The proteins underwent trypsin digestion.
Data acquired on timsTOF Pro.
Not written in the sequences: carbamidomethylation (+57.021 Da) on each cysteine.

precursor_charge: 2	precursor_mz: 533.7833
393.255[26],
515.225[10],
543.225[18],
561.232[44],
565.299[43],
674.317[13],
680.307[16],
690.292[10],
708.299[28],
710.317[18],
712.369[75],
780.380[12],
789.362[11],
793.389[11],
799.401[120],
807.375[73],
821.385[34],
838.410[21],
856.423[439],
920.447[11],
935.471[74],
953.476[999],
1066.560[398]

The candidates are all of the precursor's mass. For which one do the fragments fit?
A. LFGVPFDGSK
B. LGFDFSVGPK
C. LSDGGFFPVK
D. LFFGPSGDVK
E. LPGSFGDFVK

Candidate E. How many b and y ions match? 2 for A, 2 for B, 3 for C, 3 for D and 9 for E.

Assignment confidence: secure
Identified fragments:
  953.476 y9
  856.423 y8
  1066.560 p
  799.401 y7
  712.369 y6
  935.471 y9-H2O
  561.232 internal-PGSFGD
  565.299 y5
  821.385 b8
  393.255 y3
  838.410 y8-H2O
  674.317 b7
  920.447 b9
  793.389 a8